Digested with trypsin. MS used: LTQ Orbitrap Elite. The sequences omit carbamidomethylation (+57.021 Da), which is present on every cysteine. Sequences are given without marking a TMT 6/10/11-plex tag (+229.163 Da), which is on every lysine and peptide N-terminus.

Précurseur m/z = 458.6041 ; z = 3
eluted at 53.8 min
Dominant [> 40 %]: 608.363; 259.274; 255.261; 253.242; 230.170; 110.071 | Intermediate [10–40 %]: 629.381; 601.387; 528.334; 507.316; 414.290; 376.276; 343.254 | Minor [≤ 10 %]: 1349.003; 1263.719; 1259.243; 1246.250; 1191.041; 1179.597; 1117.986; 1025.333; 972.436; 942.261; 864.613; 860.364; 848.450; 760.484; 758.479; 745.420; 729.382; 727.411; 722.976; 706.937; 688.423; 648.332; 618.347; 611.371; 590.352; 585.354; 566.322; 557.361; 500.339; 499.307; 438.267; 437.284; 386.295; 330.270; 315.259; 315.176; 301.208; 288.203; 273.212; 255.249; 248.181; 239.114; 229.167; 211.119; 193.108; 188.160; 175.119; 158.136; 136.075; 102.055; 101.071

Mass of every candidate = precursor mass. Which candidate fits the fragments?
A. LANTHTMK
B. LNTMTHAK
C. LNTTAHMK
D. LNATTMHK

LANTHTMK, candidate A. Matched ions (b and y): 8 for A, 2 for B, 3 for C and 5 for D.

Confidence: firm
Explained peaks: 110.071 [imm. H]; 211.119 [int(TH-28)]; 230.170 [cleaved tag]; 239.114 [int(TH)]; 315.259 [a(1)]; 343.254 [b(1)]; 376.276 [y(1)]; 386.295 [a(2)]; 414.290 [b(2)]; 500.339 [a(3)]; 507.316 [y(2)]; 528.334 [b(3)]; 590.352 [y(3)-18]; 601.387 [a(4)]; 608.363 [y(3)]; 611.371 [b(4)-18]; 629.381 [b(4)]; 727.411 [y(4)-18]; 745.420 [y(4)]